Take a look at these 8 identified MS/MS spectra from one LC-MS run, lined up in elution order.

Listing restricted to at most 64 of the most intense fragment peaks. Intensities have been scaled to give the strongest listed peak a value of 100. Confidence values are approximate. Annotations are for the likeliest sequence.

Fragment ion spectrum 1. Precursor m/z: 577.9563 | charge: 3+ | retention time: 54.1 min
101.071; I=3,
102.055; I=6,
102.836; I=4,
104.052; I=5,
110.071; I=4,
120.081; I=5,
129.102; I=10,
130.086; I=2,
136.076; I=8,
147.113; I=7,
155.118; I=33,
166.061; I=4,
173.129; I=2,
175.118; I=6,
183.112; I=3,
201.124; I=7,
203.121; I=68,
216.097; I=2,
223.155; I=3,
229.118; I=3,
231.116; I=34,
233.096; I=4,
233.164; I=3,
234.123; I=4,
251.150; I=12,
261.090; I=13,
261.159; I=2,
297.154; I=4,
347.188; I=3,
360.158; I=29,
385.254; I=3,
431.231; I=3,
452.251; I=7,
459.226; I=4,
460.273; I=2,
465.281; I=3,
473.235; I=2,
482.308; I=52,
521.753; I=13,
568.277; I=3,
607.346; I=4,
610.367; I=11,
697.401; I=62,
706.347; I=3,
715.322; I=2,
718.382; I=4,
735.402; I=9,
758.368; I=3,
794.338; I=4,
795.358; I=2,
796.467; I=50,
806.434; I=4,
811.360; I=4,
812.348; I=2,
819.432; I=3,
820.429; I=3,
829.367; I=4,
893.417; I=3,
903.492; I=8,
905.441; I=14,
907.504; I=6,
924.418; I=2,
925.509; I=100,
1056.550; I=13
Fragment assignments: 129.10 -> y1-H2O | 735.40 -> y6 | 903.49 -> y8 | 452.25 -> y8^2+ | 147.11 -> y1 | 102.06 -> a1 | 120.08 -> imm. F | 829.37 -> b7 | 607.35 -> y5 | 811.36 -> b7-H2O | 806.43 -> y7 | 718.38 -> y6-NH3 | 101.07 -> imm. Q | 568.28 -> b5-H2O | 347.19 -> y3 | 460.27 -> y4 | 130.09 -> y1-NH3 | 812.35 -> b7-NH3 | 715.32 -> b6
Possible identities:
  EAKEQENPAQFLAEK, 0.90
Calculated mass: 1730.8475 Da
Precursor error: -0.3 ppm
Probable co-eluting peptide: VMEVSQPPIR [z=2] - 175.12 -> y1 | 231.12 -> b2 | 360.16 -> b3 | 385.25 -> y3 | 459.23 -> b4 | 482.31 -> y4 | 610.37 -> y5 | 697.40 -> y6 | 796.47 -> y7 | 925.51 -> y8 | 1056.55 -> y9

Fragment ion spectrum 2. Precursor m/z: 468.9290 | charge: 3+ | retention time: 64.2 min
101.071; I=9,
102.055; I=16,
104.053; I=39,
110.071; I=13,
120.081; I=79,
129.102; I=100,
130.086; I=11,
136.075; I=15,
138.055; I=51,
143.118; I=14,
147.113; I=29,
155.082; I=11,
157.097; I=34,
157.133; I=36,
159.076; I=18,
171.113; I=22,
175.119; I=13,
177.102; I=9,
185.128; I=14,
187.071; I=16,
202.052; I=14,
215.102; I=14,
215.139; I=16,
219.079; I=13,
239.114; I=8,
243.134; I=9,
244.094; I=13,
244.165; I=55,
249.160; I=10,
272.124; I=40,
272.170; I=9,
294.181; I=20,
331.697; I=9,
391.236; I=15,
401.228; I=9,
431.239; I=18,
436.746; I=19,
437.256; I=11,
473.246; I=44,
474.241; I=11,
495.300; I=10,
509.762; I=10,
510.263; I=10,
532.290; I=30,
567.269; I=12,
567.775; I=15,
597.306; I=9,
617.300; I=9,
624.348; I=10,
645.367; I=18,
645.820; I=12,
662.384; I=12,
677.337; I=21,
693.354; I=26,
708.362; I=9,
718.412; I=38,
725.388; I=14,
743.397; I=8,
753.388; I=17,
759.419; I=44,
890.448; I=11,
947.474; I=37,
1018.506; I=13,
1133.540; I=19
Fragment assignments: 129.10 -> y1-H2O | 120.08 -> imm. F | 147.11 -> y1 | 294.18 -> y2 | 159.08 -> a2 | 102.06 -> imm. E | 187.07 -> b2 | 725.39 -> b7-H2O | 662.38 -> y6 | 130.09 -> y1-NH3 | 331.70 -> y6^2+ | 743.40 -> b7
Possible identities:
  GETLKDVPAISFK, 0.90
Calculated mass: 1403.7660 Da
Precursor error: -0.6 ppm
Probable co-eluting peptide: IGVDAGMNLTHFK [z=3] - 171.11 -> b2 | 431.24 -> y3 | 532.29 -> y4 | 645.37 -> y5 | 759.42 -> y6 | 947.47 -> y8 | 1018.51 -> y9 | 1133.54 -> y10

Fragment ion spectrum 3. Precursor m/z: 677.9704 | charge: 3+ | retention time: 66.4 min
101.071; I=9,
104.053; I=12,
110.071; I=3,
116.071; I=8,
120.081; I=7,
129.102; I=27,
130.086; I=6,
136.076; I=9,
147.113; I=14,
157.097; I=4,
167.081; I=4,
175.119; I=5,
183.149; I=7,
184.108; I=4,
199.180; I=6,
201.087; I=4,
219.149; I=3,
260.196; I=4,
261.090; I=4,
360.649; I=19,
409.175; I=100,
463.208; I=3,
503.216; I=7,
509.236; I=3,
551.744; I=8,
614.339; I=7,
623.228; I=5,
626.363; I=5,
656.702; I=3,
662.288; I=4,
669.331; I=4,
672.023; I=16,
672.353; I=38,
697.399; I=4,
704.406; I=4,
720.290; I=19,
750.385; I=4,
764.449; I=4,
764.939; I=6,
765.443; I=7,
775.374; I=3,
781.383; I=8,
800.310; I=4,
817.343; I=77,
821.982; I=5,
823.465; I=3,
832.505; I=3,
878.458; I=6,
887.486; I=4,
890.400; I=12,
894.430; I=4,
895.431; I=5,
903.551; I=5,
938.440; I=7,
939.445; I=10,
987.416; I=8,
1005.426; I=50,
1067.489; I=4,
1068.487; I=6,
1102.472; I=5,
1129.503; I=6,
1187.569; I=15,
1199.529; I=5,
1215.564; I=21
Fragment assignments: 409.18 -> y7^2+ | 817.34 -> y7 | 1005.43 -> b8 | 1215.56 -> b10 | 720.29 -> y6 | 360.65 -> y6^2+ | 1187.57 -> a10 | 890.40 -> b7 | 987.42 -> b8-H2O | 551.74 -> b9^2+ | 503.22 -> b8^2+ | 120.08 -> imm. F | 1102.47 -> b9 | 175.12 -> y1 | 662.29 -> b5 | 800.31 -> y7-NH3 | 463.21 -> y4 | 775.37 -> b6
Possible identities:
  NERDFLDDPIPPC[Carbamidomethyl]GAC[Carbamidomethyl]R, 0.99
Calculated mass: 2030.8938 Da
Precursor error: -2.2 ppm
Probable co-eluting peptide: GVMEGMQLSMSGK [z=2] - 147.11 -> y1 | 157.10 -> b2 | 509.24 -> y5 | 750.39 -> y7 | 938.44 -> y9 | 1067.49 -> y10

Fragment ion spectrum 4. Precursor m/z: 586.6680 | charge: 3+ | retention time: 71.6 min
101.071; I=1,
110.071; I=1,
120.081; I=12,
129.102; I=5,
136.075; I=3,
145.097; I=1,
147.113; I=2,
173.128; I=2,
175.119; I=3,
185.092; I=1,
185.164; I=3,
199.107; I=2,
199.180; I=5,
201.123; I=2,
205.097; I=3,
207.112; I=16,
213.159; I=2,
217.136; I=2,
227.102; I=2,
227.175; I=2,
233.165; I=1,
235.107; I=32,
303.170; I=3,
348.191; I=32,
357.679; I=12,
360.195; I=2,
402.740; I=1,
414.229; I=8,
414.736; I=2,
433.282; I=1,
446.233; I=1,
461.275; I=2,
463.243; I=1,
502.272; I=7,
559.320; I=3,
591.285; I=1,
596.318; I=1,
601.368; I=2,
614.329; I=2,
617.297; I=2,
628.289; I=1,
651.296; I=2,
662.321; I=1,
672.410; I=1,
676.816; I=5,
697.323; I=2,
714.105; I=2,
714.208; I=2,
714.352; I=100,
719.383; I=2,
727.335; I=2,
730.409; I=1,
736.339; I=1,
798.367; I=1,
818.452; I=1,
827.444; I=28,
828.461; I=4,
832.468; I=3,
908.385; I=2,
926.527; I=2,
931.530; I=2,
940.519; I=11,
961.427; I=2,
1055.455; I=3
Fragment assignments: 832.47 -> b7 | 175.12 -> y1 | 719.38 -> b6 | 601.37 -> y5 | 931.53 -> b8 | 360.20 -> b6^2+ | 926.53 -> y8 | 730.41 -> y6 | 110.07 -> imm. H | 101.07 -> imm. Q
Possible identities:
  KHQPDIIVPEIEAIR, 0.90
Calculated mass: 1756.9836 Da
Precursor error: -0.8 ppm
Probable co-eluting peptide: FGVTPSIFGDASDC[Carbamidomethyl]RK [z=3] - 147.11 -> y1 | 205.10 -> b2 | 463.24 -> y3 | 736.34 -> y6 | 908.39 -> y8 | 1055.46 -> y9

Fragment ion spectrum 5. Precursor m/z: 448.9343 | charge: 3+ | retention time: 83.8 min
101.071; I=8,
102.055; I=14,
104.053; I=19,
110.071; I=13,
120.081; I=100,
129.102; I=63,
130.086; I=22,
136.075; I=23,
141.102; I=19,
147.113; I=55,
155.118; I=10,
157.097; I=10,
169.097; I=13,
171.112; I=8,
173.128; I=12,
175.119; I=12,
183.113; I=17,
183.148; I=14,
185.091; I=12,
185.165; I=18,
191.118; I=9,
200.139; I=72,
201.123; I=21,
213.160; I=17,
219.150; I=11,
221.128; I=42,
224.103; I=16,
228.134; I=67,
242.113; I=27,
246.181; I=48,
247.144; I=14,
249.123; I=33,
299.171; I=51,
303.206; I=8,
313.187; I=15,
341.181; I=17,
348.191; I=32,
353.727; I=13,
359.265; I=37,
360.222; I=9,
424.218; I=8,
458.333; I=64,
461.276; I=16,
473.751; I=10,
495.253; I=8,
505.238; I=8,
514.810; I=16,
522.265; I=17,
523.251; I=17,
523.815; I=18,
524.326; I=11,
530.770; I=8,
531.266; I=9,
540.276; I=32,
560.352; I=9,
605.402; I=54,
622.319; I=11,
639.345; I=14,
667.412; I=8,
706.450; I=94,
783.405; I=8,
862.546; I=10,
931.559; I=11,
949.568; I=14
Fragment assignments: 120.08 -> imm. F | 706.45 -> y6 | 200.14 -> a2 | 228.13 -> b2 | 458.33 -> y4 | 129.10 -> y1-H2O | 147.11 -> y1 | 605.40 -> y5 | 299.17 -> b3 | 246.18 -> y2 | 221.13 -> int TF-CO | 359.27 -> y3 | 249.12 -> int TF | 348.19 -> int VTF | 540.28 -> b6 | 242.11 -> int PSG | 130.09 -> y1-NH3 | 201.12 -> int VT | 141.10 -> int AP-CO | 185.17 -> int VI-CO | 523.82 -> y10^2+ | 213.16 -> int VI | 341.18 -> int PSGV | 183.11 -> int VT-H2O | 523.25 -> b6-NH3 | 522.27 -> b6-H2O | 514.81 -> y10-H2O^2+ | 461.28 -> int TFVI | 224.10 -> int PSG-H2O | 949.57 -> y9 | 639.35 -> b7 | 247.14 -> int FV | 169.10 -> int AP | 353.73 -> y6^2+ | 173.13 -> int VT-CO | 185.09 -> int PS | 931.56 -> y9-H2O | 219.15 -> int FV-CO | 622.32 -> b7-NH3 | 157.10 -> int GV | 862.55 -> y8 | 303.21 -> y5^2+
Possible identities:
  NLAPSGVTFVIVK, 0.99
Calculated mass: 1343.7813 Da
Precursor error: -0.2 ppm

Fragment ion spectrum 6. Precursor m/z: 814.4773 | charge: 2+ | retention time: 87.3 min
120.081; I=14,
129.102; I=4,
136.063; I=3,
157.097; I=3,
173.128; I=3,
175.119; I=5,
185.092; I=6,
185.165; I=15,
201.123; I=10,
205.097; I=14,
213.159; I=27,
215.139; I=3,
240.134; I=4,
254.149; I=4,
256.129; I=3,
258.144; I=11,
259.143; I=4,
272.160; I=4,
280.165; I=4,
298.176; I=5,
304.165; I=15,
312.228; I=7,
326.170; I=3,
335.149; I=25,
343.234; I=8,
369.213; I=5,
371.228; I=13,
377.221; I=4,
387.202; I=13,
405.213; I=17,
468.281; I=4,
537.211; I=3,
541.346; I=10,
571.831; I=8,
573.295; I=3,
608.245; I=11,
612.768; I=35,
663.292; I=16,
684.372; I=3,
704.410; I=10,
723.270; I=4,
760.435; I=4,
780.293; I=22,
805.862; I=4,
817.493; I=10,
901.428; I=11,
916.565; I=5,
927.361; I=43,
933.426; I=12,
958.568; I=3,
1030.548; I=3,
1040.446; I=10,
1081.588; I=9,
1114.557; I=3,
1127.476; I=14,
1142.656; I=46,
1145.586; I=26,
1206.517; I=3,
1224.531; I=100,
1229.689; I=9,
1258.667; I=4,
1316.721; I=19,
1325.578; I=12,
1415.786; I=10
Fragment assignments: 1142.66 -> y10 | 213.16 -> b2 | 1316.72 -> y12 | 185.17 -> a2 | 817.49 -> y7 | 704.41 -> y6 | 541.35 -> y5 | 1415.79 -> y13 | 1229.69 -> y11 | 571.83 -> y10^2+ | 312.23 -> b3 | 916.57 -> y8 | 175.12 -> y1 | 468.28 -> b5-H2O | 326.17 -> int PEV
Possible identities:
  IVVSSPEVLYPVAVR, 0.99
Calculated mass: 1626.9345 Da
Precursor error: +3.4 ppm
Probable co-eluting peptide: FGVTPSIFGDASDC[Carbamidomethyl]R [z=2] - 205.10 -> b2 | 304.17 -> b3 | 335.15 -> y2 | 405.21 -> b4 | 537.21 -> y4 | 608.25 -> y5 | 723.27 -> y6 | 780.29 -> y7 | 927.36 -> y8 | 1040.45 -> y9 | 1127.48 -> y10 | 1224.53 -> y11 | 1325.58 -> y12

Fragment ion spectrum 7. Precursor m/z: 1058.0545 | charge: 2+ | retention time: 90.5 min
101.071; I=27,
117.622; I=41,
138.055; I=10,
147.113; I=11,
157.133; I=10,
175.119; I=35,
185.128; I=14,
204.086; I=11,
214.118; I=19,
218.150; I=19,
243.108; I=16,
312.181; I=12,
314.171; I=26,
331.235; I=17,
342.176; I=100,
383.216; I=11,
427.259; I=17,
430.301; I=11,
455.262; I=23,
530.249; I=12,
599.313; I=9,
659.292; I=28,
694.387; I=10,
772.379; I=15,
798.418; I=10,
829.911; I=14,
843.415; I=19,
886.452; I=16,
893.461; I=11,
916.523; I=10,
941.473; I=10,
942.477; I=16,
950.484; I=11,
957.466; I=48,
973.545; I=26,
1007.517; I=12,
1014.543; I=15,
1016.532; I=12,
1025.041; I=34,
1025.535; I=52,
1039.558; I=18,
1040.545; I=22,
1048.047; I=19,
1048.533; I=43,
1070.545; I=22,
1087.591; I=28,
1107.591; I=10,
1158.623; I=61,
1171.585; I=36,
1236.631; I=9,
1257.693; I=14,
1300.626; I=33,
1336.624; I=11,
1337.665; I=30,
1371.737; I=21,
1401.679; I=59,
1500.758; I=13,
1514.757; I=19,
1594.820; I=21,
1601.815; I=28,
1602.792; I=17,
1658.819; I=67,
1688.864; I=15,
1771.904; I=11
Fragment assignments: 1158.62 -> y13 | 1087.59 -> y12 | 1601.82 -> y17 | 314.17 -> b3 | 973.55 -> y11 | 1371.74 -> y15 | 218.15 -> y2 | 331.24 -> y3 | 427.26 -> b4 | 243.11 -> int ANG | 1688.86 -> y18 | 185.13 -> b2 | 1257.69 -> y14 | 147.11 -> y1 | 430.30 -> y4 | 157.13 -> a2 | 916.52 -> y10
Possible identities:
  AIELSTENVANGGGPFGAVIAK, 0.99
Calculated mass: 2114.1008 Da
Precursor error: -3.0 ppm
Probable co-eluting peptide: VNQIGSLTETLNAIEM[Oxidation]AHR [z=2] - 175.12 -> y1 | 214.12 -> b2 | 342.18 -> b3 | 383.22 -> y3 | 455.26 -> b4 | 530.25 -> y4 | 599.31 -> b6 | 659.29 -> y5 | 772.38 -> y6 | 843.42 -> y7 | 1070.55 -> y9 | 1171.59 -> y10 | 1300.63 -> y11 | 1401.68 -> y12 | 1514.76 -> y13 | 1658.82 -> y15 | 1771.90 -> y16

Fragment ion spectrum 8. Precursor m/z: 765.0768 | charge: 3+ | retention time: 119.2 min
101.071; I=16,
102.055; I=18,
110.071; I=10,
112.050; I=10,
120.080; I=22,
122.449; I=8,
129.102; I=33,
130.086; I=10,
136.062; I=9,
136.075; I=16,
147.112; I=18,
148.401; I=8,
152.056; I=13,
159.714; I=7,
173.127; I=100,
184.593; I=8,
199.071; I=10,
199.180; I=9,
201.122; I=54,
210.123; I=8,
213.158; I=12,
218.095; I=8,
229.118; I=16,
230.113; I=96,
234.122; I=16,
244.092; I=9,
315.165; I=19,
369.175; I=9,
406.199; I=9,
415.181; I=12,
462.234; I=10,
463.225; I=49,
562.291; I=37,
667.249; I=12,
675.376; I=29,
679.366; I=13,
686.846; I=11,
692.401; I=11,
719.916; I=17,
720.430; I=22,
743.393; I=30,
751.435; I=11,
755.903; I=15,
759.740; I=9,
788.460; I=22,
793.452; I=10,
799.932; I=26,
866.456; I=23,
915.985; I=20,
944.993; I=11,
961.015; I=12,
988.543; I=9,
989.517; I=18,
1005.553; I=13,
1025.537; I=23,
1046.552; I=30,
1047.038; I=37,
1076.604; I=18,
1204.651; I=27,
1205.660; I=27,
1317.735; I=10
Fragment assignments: 173.13 -> a2 | 201.12 -> b2 | 129.10 -> y1-H2O | 1046.55 -> y21^2+ | 675.38 -> y7-NH3 | 1205.66 -> y13 iso1 | 1204.65 -> y13 | 799.93 -> y17-H2O^2+ | 866.46 -> y18^2+ | 120.08 -> imm. F | 788.46 -> y8-NH3 | 915.99 -> y19^2+ | 315.17 -> b3 | 989.52 -> y20^2+ | 102.06 -> imm. E | 147.11 -> y1 | 1076.60 -> y11 | 229.12 -> int DL | 1005.55 -> y10 | 415.18 -> int DDLA | 751.44 -> y16^2+ | 692.40 -> y7 | 130.09 -> y1-NH3 | 462.23 -> b4 | 1317.74 -> y14 | 988.54 -> y10-NH3
Possible identities:
  TVNFVDDLALGAAEALSASTAKK selected as M+1, 0.90
Calculated mass: 2291.2009 Da

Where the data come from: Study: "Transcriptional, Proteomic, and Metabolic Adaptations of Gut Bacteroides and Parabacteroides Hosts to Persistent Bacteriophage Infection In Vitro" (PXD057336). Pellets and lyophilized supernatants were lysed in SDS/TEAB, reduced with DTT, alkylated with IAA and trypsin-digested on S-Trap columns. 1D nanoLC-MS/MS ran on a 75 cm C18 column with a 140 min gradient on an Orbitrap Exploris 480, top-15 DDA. Digested with trypsin. Instrument and fragmentation method: Orbitrap Exploris 480, HCD.